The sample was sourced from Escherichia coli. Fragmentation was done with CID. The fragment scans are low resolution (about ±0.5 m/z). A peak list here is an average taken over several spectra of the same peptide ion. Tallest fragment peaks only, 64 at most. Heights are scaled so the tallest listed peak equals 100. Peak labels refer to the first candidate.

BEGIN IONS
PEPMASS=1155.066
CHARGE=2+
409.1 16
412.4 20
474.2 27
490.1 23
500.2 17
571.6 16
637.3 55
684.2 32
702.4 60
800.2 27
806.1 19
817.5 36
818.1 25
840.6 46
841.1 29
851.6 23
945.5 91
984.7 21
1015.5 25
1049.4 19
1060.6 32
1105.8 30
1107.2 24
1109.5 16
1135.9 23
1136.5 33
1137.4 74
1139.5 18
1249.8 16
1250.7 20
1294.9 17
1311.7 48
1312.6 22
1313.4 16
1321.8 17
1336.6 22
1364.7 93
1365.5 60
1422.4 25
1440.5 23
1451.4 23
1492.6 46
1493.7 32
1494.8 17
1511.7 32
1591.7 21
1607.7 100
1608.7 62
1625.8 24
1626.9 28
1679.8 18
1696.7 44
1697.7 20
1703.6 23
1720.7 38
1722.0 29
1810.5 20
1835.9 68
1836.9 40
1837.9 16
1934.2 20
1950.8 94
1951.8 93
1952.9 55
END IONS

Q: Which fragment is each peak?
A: [(474.2, "y4"), (702.4, "y6 +ID"), (817.5, "y7 +D"), (945.5, "y9 +GA"), (1060.6, "y10 +D"), (1311.7, "y12 +HN"), (1440.5, "y13 +E"), (1511.7, "y14 +A"), (1625.8, "y15 +N"), (1696.7, "y16 +A"), (984.7, "y19^2 +SAI"), (1049.4, "y20^2 +E"), (1105.8, "y21^2 +L"), (500.2, "b5"), (684.2, "b7 +IA"), (1249.8, "b12"), (1364.7, "b13 +D"), (1492.6, "b15 +GA"), (1607.7, "b16 +D"), (1720.7, "b17 +I"), (1835.9, "b18 +D"), (1950.8, "b19 +D"), (1679.8, "y16-NH3"), (851.6, "b9-H2O"), (1336.6, "a13"), (1312.6, "y12 iso1"), (1365.5, "b13 iso1"), (1493.7, "b15 iso1"), (1608.7, "b16 iso1"), (1626.9, "y15 iso1"), (1697.7, "y16 iso1"), (1836.9, "b18 iso1"), (1951.8, "b19 iso1")]

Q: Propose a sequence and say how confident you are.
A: VLESAIANAEHNDGADIDDLKV, almost certain

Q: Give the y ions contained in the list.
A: y4, y6, y7, y9, y10, y12, y13, y14, y15, y16, y19, y20 and y21.

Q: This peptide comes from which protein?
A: Large ribosomal subunit protein uL22 (rplV, P61175), residues 50 to 71.

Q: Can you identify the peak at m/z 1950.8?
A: Identity of m/z 1950.8: b19 - the first 19 residues (VLESAIANAEHNDGADIDD), charge 1+.